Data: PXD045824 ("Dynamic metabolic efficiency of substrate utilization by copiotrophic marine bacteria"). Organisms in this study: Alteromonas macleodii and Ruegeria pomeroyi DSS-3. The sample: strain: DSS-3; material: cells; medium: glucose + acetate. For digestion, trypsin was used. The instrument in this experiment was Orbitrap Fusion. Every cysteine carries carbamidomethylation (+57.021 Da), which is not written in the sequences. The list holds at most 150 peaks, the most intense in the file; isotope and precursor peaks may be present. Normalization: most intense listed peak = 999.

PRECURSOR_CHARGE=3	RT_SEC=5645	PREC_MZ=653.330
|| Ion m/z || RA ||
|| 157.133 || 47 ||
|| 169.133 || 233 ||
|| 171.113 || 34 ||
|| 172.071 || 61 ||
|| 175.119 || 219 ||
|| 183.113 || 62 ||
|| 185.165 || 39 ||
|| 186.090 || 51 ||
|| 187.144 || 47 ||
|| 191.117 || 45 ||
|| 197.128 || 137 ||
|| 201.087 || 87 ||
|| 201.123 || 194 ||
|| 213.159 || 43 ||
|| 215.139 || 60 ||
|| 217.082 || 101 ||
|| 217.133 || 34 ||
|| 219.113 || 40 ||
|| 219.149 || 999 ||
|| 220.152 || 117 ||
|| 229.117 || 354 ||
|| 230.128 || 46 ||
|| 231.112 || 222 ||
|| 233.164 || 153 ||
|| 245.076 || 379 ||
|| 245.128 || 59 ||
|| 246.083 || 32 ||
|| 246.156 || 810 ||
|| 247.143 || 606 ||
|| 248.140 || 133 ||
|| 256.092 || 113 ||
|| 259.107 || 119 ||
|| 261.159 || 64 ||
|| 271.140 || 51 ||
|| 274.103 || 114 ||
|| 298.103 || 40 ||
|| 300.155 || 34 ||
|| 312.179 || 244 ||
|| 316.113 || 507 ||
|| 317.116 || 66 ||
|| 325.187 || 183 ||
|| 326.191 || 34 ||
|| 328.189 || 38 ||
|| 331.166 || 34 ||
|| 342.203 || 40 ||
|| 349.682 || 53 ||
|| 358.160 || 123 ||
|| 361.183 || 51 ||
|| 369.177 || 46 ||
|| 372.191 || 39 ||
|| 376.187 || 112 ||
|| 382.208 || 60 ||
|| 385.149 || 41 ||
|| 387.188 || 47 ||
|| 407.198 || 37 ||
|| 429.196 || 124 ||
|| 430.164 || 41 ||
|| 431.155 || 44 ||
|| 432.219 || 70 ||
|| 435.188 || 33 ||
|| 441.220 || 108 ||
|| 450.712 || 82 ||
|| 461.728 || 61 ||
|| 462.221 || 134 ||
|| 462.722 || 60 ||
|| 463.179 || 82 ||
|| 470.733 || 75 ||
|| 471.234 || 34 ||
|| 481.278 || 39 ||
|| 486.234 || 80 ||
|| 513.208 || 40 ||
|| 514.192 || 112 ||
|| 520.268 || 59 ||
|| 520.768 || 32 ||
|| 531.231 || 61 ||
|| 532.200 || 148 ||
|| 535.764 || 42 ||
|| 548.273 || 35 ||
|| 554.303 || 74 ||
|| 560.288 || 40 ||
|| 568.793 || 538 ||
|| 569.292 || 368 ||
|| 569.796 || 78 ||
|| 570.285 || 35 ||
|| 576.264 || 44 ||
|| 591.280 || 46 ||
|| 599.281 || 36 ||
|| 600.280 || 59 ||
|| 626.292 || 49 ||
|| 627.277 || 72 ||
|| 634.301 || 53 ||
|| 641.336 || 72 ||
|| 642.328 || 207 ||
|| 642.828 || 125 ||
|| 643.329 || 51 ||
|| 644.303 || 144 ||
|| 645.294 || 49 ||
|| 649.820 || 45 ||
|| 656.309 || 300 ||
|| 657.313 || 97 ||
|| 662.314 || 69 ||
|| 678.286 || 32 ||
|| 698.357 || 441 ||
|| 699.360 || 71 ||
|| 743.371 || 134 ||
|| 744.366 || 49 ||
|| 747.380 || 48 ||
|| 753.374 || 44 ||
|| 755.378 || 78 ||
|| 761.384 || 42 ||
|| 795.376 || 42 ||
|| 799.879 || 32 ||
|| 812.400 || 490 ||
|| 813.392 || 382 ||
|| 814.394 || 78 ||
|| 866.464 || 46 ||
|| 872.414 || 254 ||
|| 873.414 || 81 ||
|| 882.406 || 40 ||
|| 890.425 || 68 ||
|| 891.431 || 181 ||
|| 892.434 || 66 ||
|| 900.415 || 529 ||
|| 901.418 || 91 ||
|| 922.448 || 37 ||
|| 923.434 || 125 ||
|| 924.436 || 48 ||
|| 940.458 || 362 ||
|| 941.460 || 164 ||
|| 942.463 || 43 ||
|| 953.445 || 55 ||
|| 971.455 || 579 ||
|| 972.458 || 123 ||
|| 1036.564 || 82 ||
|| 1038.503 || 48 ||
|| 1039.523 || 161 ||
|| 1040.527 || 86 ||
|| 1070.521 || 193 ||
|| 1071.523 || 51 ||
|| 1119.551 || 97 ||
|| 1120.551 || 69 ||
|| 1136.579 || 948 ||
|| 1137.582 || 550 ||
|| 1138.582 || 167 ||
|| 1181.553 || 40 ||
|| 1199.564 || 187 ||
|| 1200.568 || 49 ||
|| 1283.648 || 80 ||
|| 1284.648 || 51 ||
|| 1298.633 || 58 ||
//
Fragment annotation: 175.119 -> y1, 246.156 -> y2, 361.183 -> y3, 432.219 -> y4, 656.309 -> y6, 755.378 -> y7, 812.400 -> y8, 940.458 -> y9, 470.733 -> y9²⁺, 1039.523 -> y10, 520.268 -> y10²⁺, 1136.579 -> y11, 568.793 -> y11²⁺, 1283.648 -> y12, 642.328 -> y12²⁺, 799.879 -> y15²⁺, 247.143 -> b2, 795.376 -> y8-NH3, 922.448 -> y9-H2O, 923.434 -> y9-NH3, 461.728 -> y9-H2O²⁺, 462.221 -> y9-NH3²⁺, 1119.551 -> y11-NH3, 219.149 -> a2, 169.133 -> int. PV-CO, 191.117 -> int. AF-CO, 197.128 -> int. PV, 201.087 -> int. EA, 201.123 -> int. LD-CO, 217.082 -> int. DE-CO, 217.133 -> int. FP-CO, 219.113 -> int. AF, 229.117 -> int. LD, 233.164 -> int. FL-CO, 245.076 -> int. DE, 245.128 -> int. FP, 261.159 -> int. FL, 298.103 -> int. DEA-H2O, 316.113 -> int. DEA, 325.187 -> int. PVQ, 358.160 -> int. LDE, 376.187 -> int. FLD, 382.208 -> int. PVQG, 429.196 -> int. LDEA, 463.179 -> int. DEAF, 481.278 -> int. PVQGV, 220.152 -> a2 isotope, 317.116 -> int. DEA isotope, 326.191 -> int. PVQ isotope, 462.722 -> y9-NH3²⁺ isotope, 471.234 -> y9²⁺ isotope, 520.768 -> y10²⁺ isotope, 569.292 -> y11²⁺ isotope, 569.796 -> y11²⁺ 2nd isotope, 642.828 -> y12²⁺ isotope, 643.329 -> y12²⁺ 2nd isotope, 657.313 -> y6 isotope, 924.436 -> y9-NH3 isotope, 941.460 -> y9 isotope, 942.463 -> y9 2nd isotope, 1040.527 -> y10 isotope, 1120.551 -> y11-NH3 isotope, 1137.582 -> y11 isotope, 1138.582 -> y11 2nd isotope, 1284.648 -> y12 isotope
Likeliest peptide: VFLDEAFPVQGVSHADAR (prob. 99%)
PTMs: none | Molecular formula: C88H132N24O27 | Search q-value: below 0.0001 | From protein: Malate synthase G (glcB, Q5LPK9) | Protein positions: 171-188 | Species: Ruegeria pomeroyi | Observed mass: 1956.968 Da
Another precursor seems to contribute: QFGDTLVEVASDGSIEHR/3 at m/z 653.98, with 312.179 -> y2, 441.220 -> y3, 554.303 -> y4, 641.336 -> y5, 662.314 -> b6, 698.357 -> y6, 761.384 -> b7, 890.425 -> b8, 900.415 -> y8, 971.455 -> y9, 1070.521 -> y10, 1199.564 -> y11, 1298.633 -> y12